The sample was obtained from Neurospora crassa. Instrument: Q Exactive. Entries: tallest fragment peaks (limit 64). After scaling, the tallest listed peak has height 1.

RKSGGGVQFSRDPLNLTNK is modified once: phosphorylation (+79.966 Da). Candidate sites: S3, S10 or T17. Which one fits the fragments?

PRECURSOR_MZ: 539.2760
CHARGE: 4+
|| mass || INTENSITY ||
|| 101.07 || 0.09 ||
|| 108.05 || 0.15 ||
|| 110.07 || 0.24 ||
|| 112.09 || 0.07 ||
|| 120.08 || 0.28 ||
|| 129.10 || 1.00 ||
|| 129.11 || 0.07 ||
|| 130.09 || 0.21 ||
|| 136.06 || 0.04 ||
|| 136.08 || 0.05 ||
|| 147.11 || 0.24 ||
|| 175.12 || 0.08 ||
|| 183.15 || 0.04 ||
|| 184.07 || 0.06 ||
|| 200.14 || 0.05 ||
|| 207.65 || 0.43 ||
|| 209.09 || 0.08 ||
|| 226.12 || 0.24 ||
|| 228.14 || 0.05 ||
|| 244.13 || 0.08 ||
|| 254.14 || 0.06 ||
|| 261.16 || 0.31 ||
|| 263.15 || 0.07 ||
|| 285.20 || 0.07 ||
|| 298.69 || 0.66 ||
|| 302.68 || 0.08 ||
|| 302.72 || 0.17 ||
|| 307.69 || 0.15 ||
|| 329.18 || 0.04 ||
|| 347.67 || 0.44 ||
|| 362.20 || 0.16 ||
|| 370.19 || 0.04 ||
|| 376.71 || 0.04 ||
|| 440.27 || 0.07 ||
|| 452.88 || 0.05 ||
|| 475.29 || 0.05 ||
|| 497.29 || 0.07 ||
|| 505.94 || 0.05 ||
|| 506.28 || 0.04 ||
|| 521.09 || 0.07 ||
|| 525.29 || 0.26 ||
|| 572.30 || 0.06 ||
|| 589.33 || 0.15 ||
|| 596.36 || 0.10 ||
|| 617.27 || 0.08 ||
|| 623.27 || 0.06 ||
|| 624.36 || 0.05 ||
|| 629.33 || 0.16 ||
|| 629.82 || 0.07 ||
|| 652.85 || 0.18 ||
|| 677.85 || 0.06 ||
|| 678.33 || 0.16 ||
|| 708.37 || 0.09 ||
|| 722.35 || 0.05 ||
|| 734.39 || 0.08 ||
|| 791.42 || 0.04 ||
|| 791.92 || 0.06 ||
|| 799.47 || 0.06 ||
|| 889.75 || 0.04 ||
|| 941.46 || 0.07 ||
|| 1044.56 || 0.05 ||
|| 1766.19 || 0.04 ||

The peptide is RKS(+79.97)GGGVQFSRDPLNLTNK; the site is S3. b6 at 623.27 and y11 2+ at 652.85 can be explained by S3 but not by S10. It is S3, and not T17, that fits y3 at 362.20, y5 at 589.33 and y11 2+ at 652.85.

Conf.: firm
Fragment matches: 129.10 y1-H2O | 261.16 y2 | 120.08 imm F | 525.29 b6-H3PO4 | 147.11 y1 | 130.09 y1-NH3 | 652.85 y11 2+ | 362.20 y3 | 629.33 b12-H3PO4 2+ | 589.33 y5 | 708.37 y12-NH3 2+ | 101.07 imm Q | 244.13 y2-NH3 | 734.39 b14-H3PO4 2+ | 112.09 imm R-NH3 | 263.15 b6-H3PO4 2+ | 285.20 b2 | 129.11 a1 | 791.92 b15-H3PO4 2+ iso1 | 572.30 y5-NH3 | 623.27 b6 | 799.47 y7 | 677.85 b13-H3PO4 2+ | 624.36 b7-H3PO4 | 475.29 y4 | 329.18 int. NLT | 376.71 b8-H3PO4 2+ | 791.42 b15-H3PO4 2+